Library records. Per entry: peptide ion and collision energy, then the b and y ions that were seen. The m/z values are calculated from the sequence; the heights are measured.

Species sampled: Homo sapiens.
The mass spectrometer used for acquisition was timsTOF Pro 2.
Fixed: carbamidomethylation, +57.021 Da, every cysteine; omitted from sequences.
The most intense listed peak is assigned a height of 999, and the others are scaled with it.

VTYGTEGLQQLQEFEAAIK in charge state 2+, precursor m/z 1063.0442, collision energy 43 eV
331.23 | 999 (y3)
402.27 | 444 (y4)
421.21 | 733 (b4)
522.26 | 577 (b5)
651.30 | 833 (b6)
678.38 | 833 (y6)
708.32 | 533 (b7)
807.42 | 644 (y7)
821.40 | 233 (b8)
935.48 | 278 (y8)
949.46 | 588 (b9)
1048.57 | 122 (y9)
1077.52 | 355 (b10)
1176.63 | 488 (y10)
1190.61 | 466 (b11)
1304.68 | 366 (y11)
1318.66 | 133 (b12)

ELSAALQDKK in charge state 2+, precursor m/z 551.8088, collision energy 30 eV
275.21 | 216 (y2)
330.17 | 82 (b3)
390.23 | 295 (y3)
401.20 | 155 (b4)
472.24 | 320 (b5)
518.29 | 369 (y4)
585.32 | 70 (b6)
631.38 | 360 (y5)
702.41 | 399 (y6)
773.45 | 457 (y7)
828.41 | 116 (b8)
860.48 | 999 (y8)
956.50 | 180 (b9)
973.57 | 104 (y9)

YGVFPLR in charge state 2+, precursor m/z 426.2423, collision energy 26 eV
221.09 | 132 (b2)
288.20 | 184 (y2)
320.16 | 253 (b3)
385.26 | 614 (y3)
532.32 | 629 (y4)
631.39 | 400 (y5)
677.37 | 47 (b6)
688.41 | 999 (y6)

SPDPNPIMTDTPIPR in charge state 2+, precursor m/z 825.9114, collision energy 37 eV
300.12 | 757 (b3)
482.31 | 856 (y4)
583.36 | 999 (y5)
608.27 | 742 (b6)
698.38 | 557 (y6)
799.43 | 542 (y7)
852.39 | 371 (b8)
930.47 | 385 (y8)
1068.47 | 913 (b10)
1140.61 | 500 (y10)
1254.65 | 314 (y11)
1466.73 | 542 (y13)

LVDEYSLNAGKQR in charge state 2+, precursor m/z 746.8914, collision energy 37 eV
328.19 | 483 (b3)
431.27 | 532 (y3)
488.29 | 573 (y4)
559.33 | 590 (y5)
620.29 | 524 (b5)
673.37 | 164 (y6)
707.32 | 516 (b6)
786.46 | 647 (y7)
873.49 | 581 (y8)
934.45 | 467 (b8)
1036.55 | 287 (y9)
1062.51 | 172 (b10)
1165.60 | 287 (y10)
1280.62 | 999 (y11)
1379.69 | 188 (y12)

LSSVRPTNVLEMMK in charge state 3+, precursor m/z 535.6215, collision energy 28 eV
320.69 | 370 (b6^2)
409.19 | 142 (y3)
477.77 | 220 (b9^2)
538.24 | 181 (y4)
543.32 | 50 (b5)
609.82 | 185 (y10^2)
651.32 | 171 (y5)
659.35 | 228 (y11^2)
702.87 | 473 (y12^2)
729.88 | 103 (b13^2)
746.39 | 999 (y13^2)
750.39 | 334 (y6)
855.47 | 160 (b8)
954.54 | 171 (b9)
1062.53 | 181 (y9)

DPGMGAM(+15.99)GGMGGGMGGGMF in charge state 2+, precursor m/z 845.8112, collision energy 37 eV
270.11 | 495 (b3)
297.13 | 999 (y2)
354.15 | 504 (y3)
401.15 | 579 (b4)
411.17 | 392 (y4)
458.17 | 271 (b5)
468.19 | 654 (y5)
529.21 | 532 (b6)
599.23 | 859 (y6)
656.25 | 756 (y7)
676.24 | 486 (b7)
713.27 | 541 (y8)
733.26 | 327 (b8)
770.30 | 765 (y9)
790.29 | 112 (b9)
921.33 | 850 (b10)
958.36 | 430 (y11)
978.35 | 840 (b11)
1015.38 | 635 (y12)
1035.37 | 644 (b12)
1092.39 | 308 (b13)
1162.41 | 486 (y13)
1223.43 | 663 (b14)
1280.45 | 467 (b15)
1290.47 | 252 (y15)
1337.47 | 383 (b16)
1394.50 | 476 (b17)

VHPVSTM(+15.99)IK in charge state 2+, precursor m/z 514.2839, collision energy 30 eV
237.13 | 225 (b2)
260.20 | 32 (y2)
334.19 | 19 (b3)
407.23 | 20 (y3)
433.26 | 8 (b4)
508.28 | 47 (y4)
595.31 | 119 (y5)
621.34 | 35 (b6)
694.38 | 84 (y6)
768.37 | 23 (b7)
791.43 | 999 (y7)
881.45 | 26 (b8)

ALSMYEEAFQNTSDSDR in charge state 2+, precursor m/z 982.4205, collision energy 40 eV
272.16 | 280 (b3)
377.18 | 454 (y3)
403.20 | 433 (b4)
492.20 | 356 (y4)
566.26 | 398 (b5)
579.24 | 999 (y5)
680.28 | 251 (y6)
695.31 | 70 (b6)
794.33 | 496 (y7)
824.35 | 377 (b7)
895.39 | 719 (b8)
922.39 | 412 (y8)
1042.45 | 426 (b9)
1069.45 | 259 (y9)
1140.49 | 419 (y10)
1170.51 | 70 (b10)
1269.53 | 356 (y11)
1284.56 | 77 (b11)
1385.60 | 154 (b12)
1398.58 | 685 (y12)
1561.64 | 168 (y13)

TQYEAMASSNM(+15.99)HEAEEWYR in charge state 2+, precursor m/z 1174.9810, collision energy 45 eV
230.11 | 359 (b2)
522.22 | 595 (b4)
524.26 | 775 (y3)
653.30 | 561 (y4)
724.30 | 135 (b6)
782.35 | 786 (y5)
795.33 | 999 (b7)
853.38 | 270 (y6)
982.43 | 561 (y7)
1380.56 | 135 (y10)
1554.63 | 123 (y12)

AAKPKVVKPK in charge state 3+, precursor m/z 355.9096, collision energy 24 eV
244.17 | 184 (y2)
349.75 | 157 (y6^2)
368.23 | 87 (b4)
372.26 | 247 (y3)
398.28 | 302 (y7^2)
411.78 | 377 (b8^2)
462.32 | 275 (y8^2)
471.33 | 395 (y4)
496.32 | 151 (b5)
497.84 | 305 (y9^2)
570.40 | 347 (y5)
595.39 | 142 (b6)
694.46 | 85 (b7)
698.49 | 163 (y6)
795.55 | 999 (y7)
822.56 | 169 (b8)

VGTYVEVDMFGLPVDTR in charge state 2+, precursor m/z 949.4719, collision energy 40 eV
276.17 | 698 (y2)
391.19 | 620 (y3)
421.21 | 388 (b4)
520.28 | 672 (b5)
587.31 | 517 (y5)
649.32 | 723 (b6)
700.40 | 594 (y6)
748.39 | 482 (b7)
757.42 | 999 (y7)
863.41 | 370 (b8)
904.49 | 362 (y8)
994.46 | 560 (b9)
1035.53 | 500 (y9)
1141.52 | 190 (b10)
1150.56 | 327 (y10)
1198.54 | 396 (b11)
1249.62 | 405 (y11)
1311.63 | 525 (b12)
1378.67 | 95 (y12)
1477.74 | 103 (y13)
1622.78 | 86 (b15)